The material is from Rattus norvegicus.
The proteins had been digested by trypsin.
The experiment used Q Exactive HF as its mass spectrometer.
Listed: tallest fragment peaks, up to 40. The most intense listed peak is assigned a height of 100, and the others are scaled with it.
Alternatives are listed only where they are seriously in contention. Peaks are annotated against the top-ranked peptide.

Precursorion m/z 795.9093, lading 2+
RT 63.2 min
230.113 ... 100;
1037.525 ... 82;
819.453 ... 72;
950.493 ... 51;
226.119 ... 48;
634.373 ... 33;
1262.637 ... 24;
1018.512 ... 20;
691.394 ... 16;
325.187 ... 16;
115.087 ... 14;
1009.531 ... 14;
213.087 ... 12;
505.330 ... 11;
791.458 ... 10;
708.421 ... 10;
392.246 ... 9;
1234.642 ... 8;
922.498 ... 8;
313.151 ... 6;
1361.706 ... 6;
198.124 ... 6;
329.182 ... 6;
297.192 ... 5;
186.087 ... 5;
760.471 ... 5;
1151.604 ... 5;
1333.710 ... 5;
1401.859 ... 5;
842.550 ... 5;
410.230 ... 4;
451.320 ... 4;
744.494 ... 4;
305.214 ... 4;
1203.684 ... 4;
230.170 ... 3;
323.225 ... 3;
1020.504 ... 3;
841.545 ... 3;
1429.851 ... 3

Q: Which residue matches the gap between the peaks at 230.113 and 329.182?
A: Delta = 99.069; match: valine (V) (residue mass 99.068).

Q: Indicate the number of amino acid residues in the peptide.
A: Number of residues: 12.

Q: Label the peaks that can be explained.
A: y2 +PN 230.113 | y3 +V 329.182 | b1 +(tmtpro)-S 392.246 | b2 +L 505.330 | b3 +E 634.373 | b4 +G 691.394 | b5 +Q 819.453 | b6 +M 950.493 | b7 +S 1037.525 | b9 +PQ 1262.637 | b10 +V 1361.706 | y2-17 213.087 | b7-17 1020.504 | a5 791.458 | a6 922.498 | a7 1009.531 | a9 1234.642 | a10 1333.710 | internal GQ 186.087 | internal PQ-28 198.124 | internal PQ 226.119 | internal SPQ 313.151 | internal PQV 325.187 | whole tag 305.214

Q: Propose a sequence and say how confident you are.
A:
1) (tmtpro)-SLEGQMSPQVPN: 0.99

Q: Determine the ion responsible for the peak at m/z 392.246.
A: The ion b1 gives the peak at m/z 392.246; it corresponds to the first residue (S), charge 1+.

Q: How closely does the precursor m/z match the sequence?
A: theoretical_mz=795.9095; error=-0.2 ppm.

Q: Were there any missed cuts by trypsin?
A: It has none.

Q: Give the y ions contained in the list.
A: y2 and y3.